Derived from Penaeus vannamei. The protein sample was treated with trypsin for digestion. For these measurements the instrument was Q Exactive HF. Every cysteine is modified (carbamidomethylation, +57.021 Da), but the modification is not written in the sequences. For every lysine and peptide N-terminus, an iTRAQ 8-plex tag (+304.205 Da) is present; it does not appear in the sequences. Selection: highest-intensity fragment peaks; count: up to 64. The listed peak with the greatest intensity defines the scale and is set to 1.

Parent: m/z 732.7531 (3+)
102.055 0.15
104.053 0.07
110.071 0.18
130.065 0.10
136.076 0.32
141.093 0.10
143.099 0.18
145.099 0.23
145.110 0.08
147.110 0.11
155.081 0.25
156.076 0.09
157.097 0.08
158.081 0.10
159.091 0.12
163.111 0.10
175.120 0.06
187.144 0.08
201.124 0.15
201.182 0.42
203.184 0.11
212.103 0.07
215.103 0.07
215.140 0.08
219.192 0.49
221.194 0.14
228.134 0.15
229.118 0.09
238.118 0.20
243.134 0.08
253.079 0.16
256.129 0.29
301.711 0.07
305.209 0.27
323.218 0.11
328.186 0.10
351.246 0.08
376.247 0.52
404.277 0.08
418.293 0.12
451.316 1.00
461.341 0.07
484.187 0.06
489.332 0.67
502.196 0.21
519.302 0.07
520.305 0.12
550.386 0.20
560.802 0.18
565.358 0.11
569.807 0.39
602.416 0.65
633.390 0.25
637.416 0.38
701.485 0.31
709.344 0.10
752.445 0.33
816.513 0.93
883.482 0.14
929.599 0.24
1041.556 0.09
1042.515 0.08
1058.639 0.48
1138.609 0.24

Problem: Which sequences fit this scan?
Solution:
#1 AILVDLEPGTMDSVK (99%)

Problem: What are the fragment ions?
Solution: 451.316 = y1, 550.386 = y2, 637.416 = y3, 752.445 = y4, 883.482 = y5, 1041.556 = y7, 1138.609 = y8, 569.807 = y8++, 376.247 = b1, 489.332 = b2, 602.416 = b3, 701.485 = b4, 816.513 = b5, 929.599 = b6, 1058.639 = b7, 560.802 = y8-H2O++, 461.341 = a2, 155.081 = internal-PG, 201.124 = internal-DL-CO, 215.103 = internal-VD, 215.140 = internal-LE-CO, 229.118 = internal-DL, 238.118 = internal-PGT-H2O, 243.134 = internal-LE, 256.129 = internal-PGT, 328.186 = internal-LVD, 502.196 = internal-PGTMD, 102.055 = imm E, 104.053 = imm M, 305.209 = cleaved tag

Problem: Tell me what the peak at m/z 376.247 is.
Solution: For m/z 376.247, the assignment is b1: the first residue (A), charge 1+.